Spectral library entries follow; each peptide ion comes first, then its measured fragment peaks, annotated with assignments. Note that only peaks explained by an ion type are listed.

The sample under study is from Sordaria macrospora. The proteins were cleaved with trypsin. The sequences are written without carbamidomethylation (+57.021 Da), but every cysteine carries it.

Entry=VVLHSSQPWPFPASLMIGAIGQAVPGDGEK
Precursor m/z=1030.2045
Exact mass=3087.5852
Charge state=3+
idx, m/z, relative abundance, Annotation
1, 217.132, 4, internal PF-CO
2, 238.118, 4, internal PAS-H2O
3, 242.150, 1, internal IGA
4, 245.130, 3, internal PF
5, 256.131, 1, internal PAS
6, 257.124, 2, internal GQA
7, 270.109, 2, internal PGD
8, 284.140, 5, internal PW
9, 299.172, 2, internal IGQ
10, 333.176, 7, y3+
11, 369.213, 2, internal PASL
12, 413.217, 3, internal PFPA
13, 448.203, 1, y4+
14, 449.285, 1, b4+
15, 456.172, 7, internal PGDGE
16, 500.255, 5, internal PASLM
17, 505.228, 2, y5+
18, 584.266, 5, y6-H2O+
19, 602.279, 100, y6+
20, 613.334, 3, internal PFPASL
21, 701.344, 15, y7+
22, 733.395, 4, b7-H2O+
23, 751.410, 14, b7+
24, 772.385, 7, y8+
25, 815.439, 1, b15-NH3++
26, 883.414, 3, y9-NH3+
27, 900.440, 2, y9+
28, 957.460, 25, y10+
29, 1006.540, 2, a9+
30, 1034.543, 15, b9+
31, 1070.537, 7, y11+
32, 1141.576, 3, y12+
33, 1198.598, 15, y13+
34, 1250.669, 1, a11+
35, 1278.664, 15, b11+
36, 1311.674, 5, y14+
37, 1446.733, 2, b13+
38, 1515.776, 2, b14-H2O+
Match confidence: 0.99

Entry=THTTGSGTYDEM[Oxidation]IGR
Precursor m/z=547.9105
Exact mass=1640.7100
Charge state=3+
idx, m/z, relative abundance, Annotation
1, 136.076, 100, Imm-Y
2, 158.092, 3, y1-NH3+
3, 175.120, 19, y1+
4, 232.140, 22, y2+
5, 239.114, 31, b2+
6, 279.098, 6, internal YD
7, 340.162, 6, b3+
8, 345.222, 18, y3+
9, 428.260, 12, y4-CH4SO+
10, 480.219, 3, b5-H2O+
11, 492.259, 12, y4+
12, 557.306, 27, y5-CH4SO+
13, 567.249, 5, b6-H2O+
14, 585.272, 3, b6+
15, 603.297, 7, y5-H2O+
16, 621.308, 25, y5+
17, 624.278, 12, b7-H2O+
18, 642.279, 8, b7+
19, 672.331, 41, y6-CH4SO+
20, 725.323, 33, b8-H2O+
21, 736.333, 47, y6+
22, 743.327, 15, b8+
23, 899.388, 14, y7+
Match confidence: 0.99